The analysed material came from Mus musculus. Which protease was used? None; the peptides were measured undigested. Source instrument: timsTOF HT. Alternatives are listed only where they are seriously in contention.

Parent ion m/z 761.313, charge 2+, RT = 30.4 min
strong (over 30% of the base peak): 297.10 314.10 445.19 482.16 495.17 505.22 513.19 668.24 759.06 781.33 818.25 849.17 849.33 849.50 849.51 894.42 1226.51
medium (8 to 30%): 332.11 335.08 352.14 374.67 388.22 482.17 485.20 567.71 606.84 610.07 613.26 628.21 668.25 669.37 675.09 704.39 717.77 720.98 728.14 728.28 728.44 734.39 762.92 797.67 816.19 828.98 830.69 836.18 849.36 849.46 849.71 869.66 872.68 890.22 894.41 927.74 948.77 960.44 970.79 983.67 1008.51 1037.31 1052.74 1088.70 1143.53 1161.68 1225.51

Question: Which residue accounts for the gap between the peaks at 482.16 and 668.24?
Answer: With a residue mass of 186.08, tryptophan (W) matches the gap of 186.08.

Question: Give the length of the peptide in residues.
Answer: Peptide length = 12 residues.

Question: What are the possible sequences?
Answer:
* NDDHWIIDTDYD (99%)

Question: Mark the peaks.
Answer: y(2) (297.10), int. DTD-18 (314.10), int. DTD (332.11), int. IDTD (445.19), b(4) (482.16), y(4)-18 (495.17), b(8)^2 (505.22), y(4) (513.19), b(10)^2 (613.26), y(5) (628.21), b(5) (668.24), b(6) (781.33), b(7) (894.41), b(10) (1225.51), b(10) 13C (1226.51)

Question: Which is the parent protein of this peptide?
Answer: Retinol-binding protein 4 (Rbp4, Q00724), residues 119 to 130.

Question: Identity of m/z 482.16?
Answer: The peak at m/z 482.16 belongs to b(4), i.e. the first 4 residues (NDDH), charge 1+.

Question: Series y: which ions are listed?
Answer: y2, y4 and y5.

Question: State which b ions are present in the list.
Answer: b4, b5, b6, b7, b8 and b10.